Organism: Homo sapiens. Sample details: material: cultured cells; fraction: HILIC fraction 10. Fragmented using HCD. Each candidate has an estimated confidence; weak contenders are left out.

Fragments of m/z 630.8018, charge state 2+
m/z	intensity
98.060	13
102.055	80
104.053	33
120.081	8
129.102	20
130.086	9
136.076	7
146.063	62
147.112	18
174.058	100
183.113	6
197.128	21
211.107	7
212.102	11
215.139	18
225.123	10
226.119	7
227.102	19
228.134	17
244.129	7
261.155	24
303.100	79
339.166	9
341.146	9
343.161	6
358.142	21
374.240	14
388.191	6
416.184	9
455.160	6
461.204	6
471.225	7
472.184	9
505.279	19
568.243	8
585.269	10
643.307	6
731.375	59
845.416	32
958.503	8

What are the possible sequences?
{"[Acetyl]-MEINPEMLNK": "99%"}

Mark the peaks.
147.112 y1, 261.155 y2, 374.240 y3, 505.279 y4, 731.375 y6, 845.416 y7, 958.503 y8, 174.058 b1, 303.100 b2, 416.184 b3, 129.102 y1-H2O, 130.086 y1-NH3, 244.129 y2-NH3, 146.063 a1, 388.191 a3, 212.102 int. NP, 227.102 int. PE, 228.134 int. IN, 341.146 int. NPE, 358.142 int. PEM, 471.225 int. PEML, 472.184 int. NPEM, 585.269 int. PEMLN, 102.055 E immonium, 104.053 M immonium